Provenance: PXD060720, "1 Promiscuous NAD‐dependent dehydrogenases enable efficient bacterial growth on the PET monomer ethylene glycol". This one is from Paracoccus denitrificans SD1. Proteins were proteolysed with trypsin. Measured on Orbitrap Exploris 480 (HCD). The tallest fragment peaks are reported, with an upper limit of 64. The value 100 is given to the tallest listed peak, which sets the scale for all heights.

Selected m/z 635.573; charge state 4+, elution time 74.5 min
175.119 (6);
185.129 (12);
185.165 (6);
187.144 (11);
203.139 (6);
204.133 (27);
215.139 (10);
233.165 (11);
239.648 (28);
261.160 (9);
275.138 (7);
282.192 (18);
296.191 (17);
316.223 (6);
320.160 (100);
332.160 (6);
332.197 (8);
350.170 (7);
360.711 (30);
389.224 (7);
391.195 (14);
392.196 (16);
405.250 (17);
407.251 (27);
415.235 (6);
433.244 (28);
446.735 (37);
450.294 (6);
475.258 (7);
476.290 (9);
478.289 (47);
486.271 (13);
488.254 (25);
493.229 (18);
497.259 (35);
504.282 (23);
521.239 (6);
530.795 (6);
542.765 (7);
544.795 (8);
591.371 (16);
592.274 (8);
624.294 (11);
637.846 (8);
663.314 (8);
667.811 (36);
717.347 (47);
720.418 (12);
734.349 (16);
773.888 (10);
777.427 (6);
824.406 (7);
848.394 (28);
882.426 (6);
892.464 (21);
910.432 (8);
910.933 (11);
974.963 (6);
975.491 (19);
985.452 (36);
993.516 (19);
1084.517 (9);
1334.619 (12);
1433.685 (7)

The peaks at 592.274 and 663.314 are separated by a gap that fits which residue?
The gap amounts to 71.040; the matching residue is alanine (A) at residue mass 71.037.

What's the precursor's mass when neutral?
Multiplying (m/z − 1.00728) by 4 gives a neutral mass of 2538.263 Da.

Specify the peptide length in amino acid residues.
It contains 24 residues.

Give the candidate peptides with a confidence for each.
RLHALEGDTIVSYVHNAAAEGMGK
Conf.: 0.99

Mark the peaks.
717.347 y14++; 478.289 b4; 446.735 b8++; 985.452 y10; 667.811 y13++; 497.259 b9++; 360.711 b6++; 239.648 b4++; 848.394 y9; 407.251 b3; 204.133 y2; 488.254 b9-H2O++; 892.464 b8; 993.516 b9; 975.491 b9-H2O; 493.229 y10++; 296.191 b5++; 591.371 b5; 392.196 y4; 734.349 y8; 185.129 internal-AL; 1334.619 y13; 720.418 b6; 910.933 y18++ isotope; 187.144 internal-TI-CO; 624.294 y12++; 773.888 y15++; 215.139 internal-TI; 1084.517 y11; 592.274 y6; 663.314 y7; 637.846 b12-H2O++; 544.795 b10-H2O++; 910.432 y18++; 389.224 b7++; 824.406 y16++; 542.765 y11++; 1433.685 y14; 350.170 internal-VSY; 521.239 y5; 450.294 a4; 332.160 y7++; 974.963 y19++